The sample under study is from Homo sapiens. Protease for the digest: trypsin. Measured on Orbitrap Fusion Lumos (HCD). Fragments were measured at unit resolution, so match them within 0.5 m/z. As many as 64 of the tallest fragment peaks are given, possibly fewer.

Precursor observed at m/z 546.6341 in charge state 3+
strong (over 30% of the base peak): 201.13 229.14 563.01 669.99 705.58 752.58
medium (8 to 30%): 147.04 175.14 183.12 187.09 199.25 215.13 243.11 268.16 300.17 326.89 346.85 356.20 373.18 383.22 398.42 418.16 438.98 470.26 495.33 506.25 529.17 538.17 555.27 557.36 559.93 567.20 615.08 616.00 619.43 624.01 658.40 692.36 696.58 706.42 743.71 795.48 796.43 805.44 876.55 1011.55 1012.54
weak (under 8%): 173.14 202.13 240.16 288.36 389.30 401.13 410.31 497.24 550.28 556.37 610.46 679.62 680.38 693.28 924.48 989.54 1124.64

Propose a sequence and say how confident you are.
{"DLATLLSEHTAIPTR": 0.99}

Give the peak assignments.
y1 at 175.14; y3^2 at 187.09; a2 at 201.13; b2 at 229.14; b3 at 300.17; y3-17 at 356.20; y3 or a4 at 373.18; b4-18 at 383.22; y7-18^2 at 389.30; y7^2 at 398.42; b4 at 401.13; y9^2 at 506.25; y5 at 557.36; y10^2 at 563.01; y11^2 at 619.43; y6 at 658.40; y12^2 at 669.99; y13-18^2 at 696.58; y13^2 at 705.58; y7 at 795.48; y8 at 924.48; y9 at 1011.55; y9 iso1 at 1012.54; y10 at 1124.64

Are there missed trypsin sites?
No missed sites.

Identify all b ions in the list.
b2, b3 and b4.